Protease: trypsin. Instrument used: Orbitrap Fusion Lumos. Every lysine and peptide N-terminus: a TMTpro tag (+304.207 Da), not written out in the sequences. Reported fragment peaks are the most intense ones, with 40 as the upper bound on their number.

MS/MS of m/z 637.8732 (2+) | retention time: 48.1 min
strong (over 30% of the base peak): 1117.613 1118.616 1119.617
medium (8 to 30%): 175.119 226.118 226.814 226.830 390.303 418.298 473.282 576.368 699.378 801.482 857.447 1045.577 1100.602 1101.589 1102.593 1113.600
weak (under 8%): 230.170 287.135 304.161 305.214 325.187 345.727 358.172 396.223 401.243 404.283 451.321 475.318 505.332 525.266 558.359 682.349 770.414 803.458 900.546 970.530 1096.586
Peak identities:
y1 175.119
y2 304.161
y6 699.378
y7 770.414
y8 857.447
b1 418.298
b2 505.332
b3 576.368
b5 801.482
b6 900.546
y2-17 287.135
y3-17 358.172
y6-17 682.349
b3-18 558.359
a1 390.303
internal PQV 325.187
internal APQV 396.223
internal PQVAE 525.266
intact tag 305.214
Proposed peptides:
  ISAPQVAER: 0.60
  LSAPQVAER: 0.35